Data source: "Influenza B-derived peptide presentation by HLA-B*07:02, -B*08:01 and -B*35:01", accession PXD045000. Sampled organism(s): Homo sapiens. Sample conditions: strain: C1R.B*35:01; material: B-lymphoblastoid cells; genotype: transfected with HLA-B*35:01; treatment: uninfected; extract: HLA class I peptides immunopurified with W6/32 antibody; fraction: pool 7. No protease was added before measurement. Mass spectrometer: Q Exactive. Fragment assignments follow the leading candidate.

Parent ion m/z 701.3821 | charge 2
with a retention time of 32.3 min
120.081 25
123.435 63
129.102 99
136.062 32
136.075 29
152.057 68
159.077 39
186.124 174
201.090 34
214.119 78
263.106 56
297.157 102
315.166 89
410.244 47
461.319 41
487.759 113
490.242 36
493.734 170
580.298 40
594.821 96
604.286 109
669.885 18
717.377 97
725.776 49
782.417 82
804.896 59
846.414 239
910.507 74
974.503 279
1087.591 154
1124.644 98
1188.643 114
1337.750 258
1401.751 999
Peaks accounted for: a2 (186.124), b2 (214.119), y2 (263.106), b3-H2O (297.157), b3 (315.166), b4-H2O (410.244), y8++ (487.759), y4 (490.242), y10++ (594.821), y5 (604.286), y6 (717.377), y7-CH4SO (782.417), y7 (846.414), y8-CH4SO (910.507), y8 (974.503), y9 (1087.591), y10-CH4SO (1124.644), y10 (1188.643), precursor (1401.751)
First choice: NVTLKELNARPM(+15.99) (prob. 0.99)
Modifications: oxidation on M12; Molecular formula: C59H104N18O19S; Monoisotopic mass: 1400.7446 Da; Precursor mass error: +3.6 ppm; Share of listed intensity explained: 75%; Cleavages seen: 8 of 11; Organism: Homo sapiens; Observed mass: 1400.750 Da; Order not fixed by the main ion series: N1-V2, A9-R10, P11-M12